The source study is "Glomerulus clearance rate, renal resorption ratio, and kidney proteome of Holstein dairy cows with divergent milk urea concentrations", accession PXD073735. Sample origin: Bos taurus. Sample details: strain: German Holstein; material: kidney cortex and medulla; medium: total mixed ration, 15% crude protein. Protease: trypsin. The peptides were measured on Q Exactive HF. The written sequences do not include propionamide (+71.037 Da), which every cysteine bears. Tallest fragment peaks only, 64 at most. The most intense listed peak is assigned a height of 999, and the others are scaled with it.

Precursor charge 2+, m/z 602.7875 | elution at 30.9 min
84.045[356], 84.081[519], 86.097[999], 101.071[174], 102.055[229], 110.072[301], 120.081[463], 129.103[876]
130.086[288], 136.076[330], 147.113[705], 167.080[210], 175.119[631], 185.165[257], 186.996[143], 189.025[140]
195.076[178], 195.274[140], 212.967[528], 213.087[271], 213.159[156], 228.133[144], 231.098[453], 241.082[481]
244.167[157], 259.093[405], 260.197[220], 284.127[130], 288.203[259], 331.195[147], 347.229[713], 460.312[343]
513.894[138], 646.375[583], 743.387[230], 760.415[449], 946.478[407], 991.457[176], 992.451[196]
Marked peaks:
y(1) +K 147.113
y(2) +L 260.197
y(3) +S 347.229
y(4) +I 460.312
y(6) +GE 646.375
y(7) +N 760.415
y(9) +AD 946.478
b(2) +EE 259.093
y(1)-H2O 129.103
y(1)-NH3 130.086
y(7)-NH3 743.387
b(2)-H2O 241.082
a(1) 102.055
a(2) 231.098
imm. E-H2O 84.045
imm. K-NH3 84.081
imm. L/I 86.097
Putative peptide: EEADNGEISLK, 0.99
Elemental formula: C49H81N13O22
Theoretical neutral mass: 1203.5619 Da
Precursor error: -1.2 ppm
Intensity explained: 61%
Bond coverage: 7 of 10
Species: Bos taurus